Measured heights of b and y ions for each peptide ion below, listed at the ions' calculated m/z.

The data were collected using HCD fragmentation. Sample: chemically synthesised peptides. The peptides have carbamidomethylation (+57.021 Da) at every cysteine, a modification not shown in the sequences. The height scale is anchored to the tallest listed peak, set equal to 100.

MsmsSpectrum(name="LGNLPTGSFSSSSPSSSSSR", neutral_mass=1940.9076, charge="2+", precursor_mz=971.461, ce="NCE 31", mz=np.array([171.113, 175.119, 262.151, 285.156, 349.183, 398.240, 436.215, 495.293, 523.247, 596.340, 610.279, 653.362, 707.332, 724.318, 740.394, 772.845, 794.364, 829.387, 881.396, 887.462, 968.428, 974.494, 1055.460, 1202.528, 1235.590, 1289.560, 1346.582, 1447.630, 1544.682, 1657.766]), intensity=np.array([8.9, 2.7, 2.4, 82.4, 2.5, 8.4, 4.0, 1.1, 4.7, 0.6, 3.1, 1.5, 30.6, 1.4, 1.5, 49.4, 13.5, 9.4, 13.5, 1.4, 18.5, 0.4, 31.1, 21.2, 0.5, 13.3, 24.4, 16.4, 100.0, 1.5]), ann=["b2", "y1", "y2", "b3", "y3", "b4", "y4", "b5", "y5", "b6", "y6", "b7", "y7", "y15++", "b8", "y16++", "y8", "y17++", "y9", "b9", "y10", "b10", "y11", "y12", "b13", "y13", "y14", "y15", "y16", "y17"])

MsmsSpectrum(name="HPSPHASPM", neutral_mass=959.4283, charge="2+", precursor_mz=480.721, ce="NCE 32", mz=np.array([150.058, 235.119, 247.111, 278.635, 314.154, 322.151, 334.143, 357.670, 406.196, 412.192, 419.204, 556.263, 627.300, 639.292, 714.332, 726.324, 823.377]), intensity=np.array([2.1, 21.9, 100.0, 17.6, 9.7, 7.2, 10.0, 13.2, 2.8, 1.8, 7.1, 3.3, 2.6, 3.7, 9.2, 2.6, 7.3]), ann=["y1", "b2", "y2", "b5++", "b6++", "b3", "y3", "b7++", "b8++", "y8++", "b4", "b5", "b6", "y6", "b7", "y7", "y8"])

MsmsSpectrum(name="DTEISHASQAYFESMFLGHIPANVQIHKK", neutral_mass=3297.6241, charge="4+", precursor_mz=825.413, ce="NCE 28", mz=np.array([147.113, 217.082, 275.208, 412.267, 485.217, 517.809, 520.736, 525.351, 602.267, 607.338, 642.880, 653.409, 671.391, 675.802, 683.299, 699.375, 727.933, 801.467, 866.521, 866.988, 910.504, 918.471, 947.482, 969.427, 975.025, 1034.611, 1040.464, 1048.559, 1051.513, 1130.091, 1147.695, 1165.609, 1203.528, 1341.775]), intensity=np.array([13.1, 19.6, 8.9, 20.1, 11.7, 12.6, 35.1, 7.8, 15.7, 6.1, 6.6, 8.6, 23.3, 8.2, 6.4, 17.6, 16.1, 34.6, 6.0, 20.7, 80.7, 8.7, 7.2, 21.2, 47.0, 100.0, 86.6, 48.3, 6.8, 21.5, 8.9, 7.5, 42.5, 10.2]), ann=["y1", "b2", "y2", "y3", "b9++", "y9++", "b10++", "y4", "b11++", "y16+++", "y11++", "y5", "y12++", "b12++", "b6", "y18+++", "y13++", "y14++", "y7", "y15++", "y16++", "y24+++", "y25+++", "b9", "y17++", "y9", "b10", "y18++", "b28+++", "y19++", "y10", "y20++", "b11", "y12"])

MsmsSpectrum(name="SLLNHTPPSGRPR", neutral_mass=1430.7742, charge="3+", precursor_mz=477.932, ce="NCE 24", mz=np.array([175.119, 201.123, 272.172, 314.207, 335.193, 382.208, 383.720, 428.250, 434.243, 502.773, 559.794, 565.309, 580.812, 616.336, 666.357, 669.379, 672.878, 766.432, 867.480]), intensity=np.array([1.7, 36.6, 1.4, 11.5, 3.5, 1.5, 52.8, 5.8, 59.8, 56.7, 91.5, 11.5, 1.7, 100.0, 12.6, 2.9, 1.6, 8.3, 1.8]), ann=["y1", "b2", "y2", "b3", "y6++", "b7++", "y7++", "b4", "y8++", "y9++", "y10++", "b5", "b11++", "y11++", "b6", "y6", "y12++", "y7", "y8"])

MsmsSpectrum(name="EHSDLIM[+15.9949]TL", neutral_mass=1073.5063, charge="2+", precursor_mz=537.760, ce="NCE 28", mz=np.array([132.102, 233.150, 267.109, 348.172, 354.141, 380.185, 421.689, 469.168, 472.213, 493.269, 582.252, 695.336, 842.371, 943.419]), intensity=np.array([17.8, 80.4, 22.9, 6.2, 4.3, 17.7, 24.2, 13.4, 6.0, 1.5, 57.9, 100.0, 52.6, 12.7]), ann=["y1", "y2", "b2", "b6++", "b3", "y3", "b7++", "b4", "b8++", "y4", "b5", "b6", "b7", "b8"])

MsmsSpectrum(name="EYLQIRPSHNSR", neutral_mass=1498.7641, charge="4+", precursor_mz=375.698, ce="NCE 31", mz=np.array([175.119, 257.130, 262.151, 285.151, 300.646, 322.846, 349.172, 365.532, 376.194, 403.227, 427.223, 483.765, 513.253, 547.794, 600.285, 604.336, 697.338]), intensity=np.array([34.6, 10.4, 12.0, 1.7, 1.7, 16.8, 12.6, 6.7, 93.4, 9.6, 19.1, 93.3, 9.0, 100.0, 6.1, 9.6, 23.1]), ann=["y1", "y4++", "y2", "y7+++", "y5++", "y8+++", "y6++", "y9+++", "y3", "y10+++", "y7++", "y8++", "y4", "y9++", "y5", "y10++", "y6"])

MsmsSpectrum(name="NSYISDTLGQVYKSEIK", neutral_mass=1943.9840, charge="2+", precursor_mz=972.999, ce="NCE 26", mz=np.array([147.113, 202.082, 260.197, 365.146, 389.239, 476.271, 478.230, 565.262, 604.366, 680.289, 734.388, 767.430, 781.336, 790.930, 843.404, 866.498, 872.462, 894.420, 899.947, 915.978, 951.442, 994.557, 1051.578, 1079.500, 1164.662, 1178.569, 1265.710, 1341.632, 1380.737, 1467.769, 1580.853, 1685.802]), intensity=np.array([17.9, 18.3, 31.9, 100.0, 3.1, 34.5, 32.5, 5.5, 19.4, 17.6, 22.1, 36.1, 18.7, 31.8, 13.0, 18.5, 48.1, 14.3, 3.4, 20.3, 4.2, 11.2, 83.8, 9.5, 23.4, 15.5, 30.4, 3.7, 22.4, 80.1, 19.8, 11.4]), ann=["y1", "b2", "y2", "b3", "y3", "y4", "b4", "b5", "y5", "b6", "y13++", "y6", "b7", "y14++", "b15++", "y7", "y15++", "b8", "b16++", "y16++", "b9", "y8", "y9", "b10", "y10", "b11", "y11", "b12", "y12", "y13", "y14", "b15"])

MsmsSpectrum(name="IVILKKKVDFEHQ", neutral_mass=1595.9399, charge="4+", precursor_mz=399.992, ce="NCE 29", mz=np.array([147.076, 213.160, 280.627, 284.135, 326.244, 386.880, 413.178, 424.575, 451.722, 462.270, 495.293, 515.769, 560.246, 579.817, 636.359, 675.273, 692.901, 774.342, 902.437, 1030.532]), intensity=np.array([34.7, 38.0, 1.2, 20.7, 3.5, 1.4, 5.6, 12.5, 4.1, 46.8, 79.5, 19.4, 15.5, 40.2, 100.0, 14.1, 22.0, 12.2, 12.9, 11.0]), ann=["y1", "b2", "y4++", "y2", "b3", "y9+++", "y3", "y10+++", "y7++", "y11+++", "y12+++", "y8++", "y4", "y9++", "y10++", "y5", "y11++", "y6", "y7", "y8"])

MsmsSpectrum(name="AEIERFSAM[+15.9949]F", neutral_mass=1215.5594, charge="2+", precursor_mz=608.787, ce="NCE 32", mz=np.array([166.086, 201.087, 313.122, 314.171, 373.695, 384.159, 417.211, 443.214, 452.730, 471.191, 508.747, 526.247, 573.268, 599.315, 618.259, 746.383, 774.360, 833.415, 903.403, 904.452, 1016.487, 1051.488, 1145.530]), intensity=np.array([37.2, 62.5, 34.2, 5.7, 0.9, 3.9, 5.3, 2.5, 4.7, 1.0, 0.8, 2.0, 2.2, 22.8, 1.3, 11.2, 16.5, 34.3, 32.0, 100.0, 40.0, 25.0, 1.8]), ann=["y1", "b2", "y2", "b3", "b6++", "y3", "b7++", "b4", "b8++", "y4", "y8++", "b9++", "y9++", "b5", "y5", "b6", "y6", "b7", "y7", "b8", "y8", "b9", "y9"])

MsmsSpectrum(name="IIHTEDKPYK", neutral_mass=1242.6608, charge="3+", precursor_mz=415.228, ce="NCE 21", mz=np.array([147.113, 204.118, 227.175, 268.166, 297.666, 310.176, 325.679, 355.179, 364.234, 390.200, 407.229, 419.227, 440.724, 465.282, 509.254, 535.324, 549.285, 565.796, 594.325, 650.351, 709.352, 779.393, 837.446, 880.441]), intensity=np.array([2.4, 1.5, 9.0, 2.7, 0.5, 1.2, 10.4, 0.5, 4.2, 0.3, 9.9, 1.8, 7.8, 0.5, 100.0, 2.7, 2.3, 34.7, 3.2, 1.3, 3.2, 1.6, 0.4, 4.6]), ann=["y1", "y3++", "b2", "y4++", "b5++", "y2", "y5++", "b6++", "b3", "y6++", "y3", "b7++", "y7++", "b4", "y8++", "y4", "b9++", "y9++", "b5", "y5", "b6", "y6", "b7", "y7"])